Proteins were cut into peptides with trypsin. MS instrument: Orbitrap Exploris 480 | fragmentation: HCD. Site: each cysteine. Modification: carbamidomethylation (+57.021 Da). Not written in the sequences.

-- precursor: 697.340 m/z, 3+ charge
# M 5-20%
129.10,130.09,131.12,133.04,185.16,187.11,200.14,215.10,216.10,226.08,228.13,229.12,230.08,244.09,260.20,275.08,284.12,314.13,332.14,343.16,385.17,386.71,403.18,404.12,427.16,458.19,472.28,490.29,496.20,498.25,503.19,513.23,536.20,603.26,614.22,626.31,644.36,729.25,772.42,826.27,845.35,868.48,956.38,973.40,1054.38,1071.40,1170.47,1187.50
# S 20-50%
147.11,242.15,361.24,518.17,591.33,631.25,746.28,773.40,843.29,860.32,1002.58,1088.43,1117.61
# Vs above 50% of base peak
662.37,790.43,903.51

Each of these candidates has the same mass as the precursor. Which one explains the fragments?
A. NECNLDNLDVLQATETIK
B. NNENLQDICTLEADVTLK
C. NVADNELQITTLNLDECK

A, namely NECNLDNLDVLQATETIK. Matching the b and y ions to the spectrum gives 19 for A, 3 for B and 1 for C.

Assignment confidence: 99%
Explained peaks:
- 147.11: y(1)
- 260.20: y(2)
- 361.24: y(3)
- 490.29: y(4)
- 591.33: y(5)
- 662.37: y(6)
- 790.43: y(7)
- 903.51: y(8)
- 1002.58: y(9)
- 1117.61: y(10)
- 244.09: b(2)
- 404.12: b(3)
- 518.17: b(4)
- 631.25: b(5)
- 746.28: b(6)
- 860.32: b(7)
- 973.40: b(8)
- 1088.43: b(9)
- 1187.50: b(10)
- 129.10: y(1)-H2O
- 130.09: y(1)-NH3
- 472.28: y(4)-H2O
- 644.36: y(6)-H2O
- 772.42: y(7)-H2O
- 773.40: y(7)-NH3
- 386.71: y(7)-H2O^2+
- 226.08: b(2)-H2O
- 614.22: b(5)-NH3
- 729.25: b(6)-NH3
- 843.29: b(7)-NH3
- 956.38: b(8)-NH3
- 1071.40: b(9)-NH3
- 1170.47: b(10)-NH3
- 216.10: a(2)
- 603.26: a(5)
- 187.11: int DV-CO
- 200.14: int NL-CO
- 215.10: int DV
- 228.13: int NL
- 229.12: int LD
- 230.08: int DN
- 242.15: int LQ
- 275.08: int CN
- 314.13: int TET-H2O
- 332.14: int TET
- 343.16: int NLD
- 403.18: int ATET
- 458.19: int DNLD
- 503.19: int CNLD
- 133.04: imm(C(cam))